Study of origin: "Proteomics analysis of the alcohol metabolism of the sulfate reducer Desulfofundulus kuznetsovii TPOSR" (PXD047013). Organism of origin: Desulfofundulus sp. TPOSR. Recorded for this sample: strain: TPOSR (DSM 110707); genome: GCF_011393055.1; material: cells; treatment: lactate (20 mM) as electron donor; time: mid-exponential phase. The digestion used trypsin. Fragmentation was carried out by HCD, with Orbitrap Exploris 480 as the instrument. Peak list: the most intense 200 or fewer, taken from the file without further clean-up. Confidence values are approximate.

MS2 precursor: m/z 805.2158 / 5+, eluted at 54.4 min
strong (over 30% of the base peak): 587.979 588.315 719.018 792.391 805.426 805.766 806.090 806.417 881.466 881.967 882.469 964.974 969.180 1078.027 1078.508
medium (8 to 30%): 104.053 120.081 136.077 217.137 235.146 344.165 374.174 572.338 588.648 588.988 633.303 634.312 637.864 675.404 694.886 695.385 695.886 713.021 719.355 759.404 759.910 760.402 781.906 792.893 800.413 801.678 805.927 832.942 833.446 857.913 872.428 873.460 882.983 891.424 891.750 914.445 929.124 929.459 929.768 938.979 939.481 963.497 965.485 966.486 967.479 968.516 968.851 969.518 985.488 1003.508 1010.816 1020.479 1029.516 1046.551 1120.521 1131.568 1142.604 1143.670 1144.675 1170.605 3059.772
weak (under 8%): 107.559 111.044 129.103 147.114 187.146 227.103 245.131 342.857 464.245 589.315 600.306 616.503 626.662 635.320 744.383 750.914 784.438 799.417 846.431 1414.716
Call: FGSPMITNDGVTIAREIELTDPFENMGAQLVKEVATK [90%]
Calculated mass: 4021.0177 Da
Precursor mass error: +6.2 ppm
Bond coverage: 13 of 36
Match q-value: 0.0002
Protein match: Chaperonin GroEL (groEL, A0A1M6E6S5)
Precursor neutral mass: 4021.043 Da
Ion assignments:
881.967,y(16)(2+) M+1
881.466,y(16)(2+)
588.315,y(16)(3+) M+1
587.979,y(16)(3+)
969.180,y(26)(3+) M+2
882.469,y(16)(2+) M+2
968.851,y(26)(3+) M+1
759.404,y(14)(2+)
588.648,y(16)(3+) M+2
695.385,y(13)(2+) M+1
969.518,y(26)(3+) M+3
833.446,y(15)(2+) M+1
939.481,y(17)(2+) M+1
759.910,y(14)(2+) M+1
938.979,y(17)(2+)
694.886,y(13)(2+)
120.081,immonium F
633.303,b(6)
968.516,y(26)(3+)
966.486,b(18)(2+)
832.942,y(15)(2+)
1143.670,y(11)
634.312,b(6) M+1
572.338,y(11)(2+)
695.886,y(13)(2+) M+2
1144.675,y(11) M+1
637.864,y(12)(2+)
588.988,y(16)(3+) M+3
1170.605,b(22)-H2O(2+)
873.460,y(23)(3+)
104.053,immonium M
675.404,y(6)
374.174,internal PFE
147.114,y(1)
635.320,b(6) M+2
129.103,y(1)-H2O